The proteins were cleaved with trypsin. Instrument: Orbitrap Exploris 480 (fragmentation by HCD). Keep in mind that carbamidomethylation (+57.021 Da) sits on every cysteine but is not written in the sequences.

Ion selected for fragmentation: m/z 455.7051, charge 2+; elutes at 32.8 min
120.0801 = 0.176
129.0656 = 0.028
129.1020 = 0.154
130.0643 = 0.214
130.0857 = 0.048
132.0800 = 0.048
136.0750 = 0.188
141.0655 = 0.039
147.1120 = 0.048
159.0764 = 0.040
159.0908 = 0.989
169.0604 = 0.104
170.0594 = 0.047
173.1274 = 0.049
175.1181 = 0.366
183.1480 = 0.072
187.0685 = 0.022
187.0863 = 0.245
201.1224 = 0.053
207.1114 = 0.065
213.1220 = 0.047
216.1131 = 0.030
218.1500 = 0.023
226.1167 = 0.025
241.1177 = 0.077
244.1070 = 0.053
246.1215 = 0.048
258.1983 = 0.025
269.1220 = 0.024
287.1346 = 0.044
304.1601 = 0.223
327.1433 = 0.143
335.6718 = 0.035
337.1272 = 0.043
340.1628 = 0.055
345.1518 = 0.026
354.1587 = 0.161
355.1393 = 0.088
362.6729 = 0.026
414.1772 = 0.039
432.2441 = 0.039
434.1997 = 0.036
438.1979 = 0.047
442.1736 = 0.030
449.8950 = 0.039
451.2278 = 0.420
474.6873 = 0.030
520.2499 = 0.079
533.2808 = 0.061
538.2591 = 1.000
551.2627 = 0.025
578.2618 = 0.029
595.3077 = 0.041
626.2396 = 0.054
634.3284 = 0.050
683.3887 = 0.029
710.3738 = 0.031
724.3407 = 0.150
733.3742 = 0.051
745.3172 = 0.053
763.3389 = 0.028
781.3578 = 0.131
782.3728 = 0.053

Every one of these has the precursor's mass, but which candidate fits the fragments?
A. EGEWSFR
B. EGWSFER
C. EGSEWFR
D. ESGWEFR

Candidate B. Count the b and y ions that match: 6 for A, 8 for B, 5 for C and 3 for D.

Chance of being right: 99%
Peak assignments:
- 120.0801: imm. F
- 159.0764: a(2)
- 159.0908: imm. W
- 169.0604: b(2)-H2O
- 175.1181: y(1)
- 187.0685: b(2)
- 216.1131: internal GW-CO
- 244.1070: internal GW
- 287.1346: y(2)-NH3
- 304.1601: y(2)
- 345.1518: a(3)
- 354.1587: y(5)-NH3++
- 355.1393: b(3)-H2O
- 362.6729: y(5)++
- 434.1997: y(3)-NH3
- 442.1736: b(4)-H2O
- 451.2278: y(3)
- 520.2499: y(4)-H2O
- 538.2591: y(4)
- 724.3407: y(5)
- 781.3578: y(6)